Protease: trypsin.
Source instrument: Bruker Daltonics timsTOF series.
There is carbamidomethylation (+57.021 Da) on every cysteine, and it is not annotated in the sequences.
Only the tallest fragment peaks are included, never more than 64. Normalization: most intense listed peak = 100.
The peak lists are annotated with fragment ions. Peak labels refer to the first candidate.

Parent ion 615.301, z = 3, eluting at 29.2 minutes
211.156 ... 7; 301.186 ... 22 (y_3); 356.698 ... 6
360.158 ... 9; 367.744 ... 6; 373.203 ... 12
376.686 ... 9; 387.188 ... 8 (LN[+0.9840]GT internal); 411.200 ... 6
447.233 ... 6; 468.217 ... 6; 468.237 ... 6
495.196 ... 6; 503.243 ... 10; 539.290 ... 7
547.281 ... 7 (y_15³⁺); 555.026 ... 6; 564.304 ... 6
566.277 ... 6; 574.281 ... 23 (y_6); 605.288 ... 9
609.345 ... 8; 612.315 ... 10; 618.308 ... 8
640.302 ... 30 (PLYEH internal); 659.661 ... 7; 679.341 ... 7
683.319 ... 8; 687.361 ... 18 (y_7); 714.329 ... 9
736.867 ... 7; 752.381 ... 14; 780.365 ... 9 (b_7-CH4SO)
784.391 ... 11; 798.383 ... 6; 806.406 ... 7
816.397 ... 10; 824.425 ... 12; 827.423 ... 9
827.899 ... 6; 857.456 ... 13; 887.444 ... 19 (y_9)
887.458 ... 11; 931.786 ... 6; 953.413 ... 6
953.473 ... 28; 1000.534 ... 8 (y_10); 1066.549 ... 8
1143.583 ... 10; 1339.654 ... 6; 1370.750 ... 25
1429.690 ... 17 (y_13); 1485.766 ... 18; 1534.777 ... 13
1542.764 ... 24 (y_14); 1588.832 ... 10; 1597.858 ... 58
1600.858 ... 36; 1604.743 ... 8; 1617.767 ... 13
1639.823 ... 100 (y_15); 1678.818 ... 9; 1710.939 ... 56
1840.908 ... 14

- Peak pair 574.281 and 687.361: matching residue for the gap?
  Taking the difference yields 113.080, in agreement with leucine or isoleucine (L/I), residue mass 113.084.

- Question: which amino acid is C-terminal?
  Lysine, i.e. K.

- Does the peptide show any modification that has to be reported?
  Yes, this peptide carries oxidation on M2 and deamidation on N12.

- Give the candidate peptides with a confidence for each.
  - GM[+15.9949]PLYEHIAELN[+0.9840]GTPGK, probable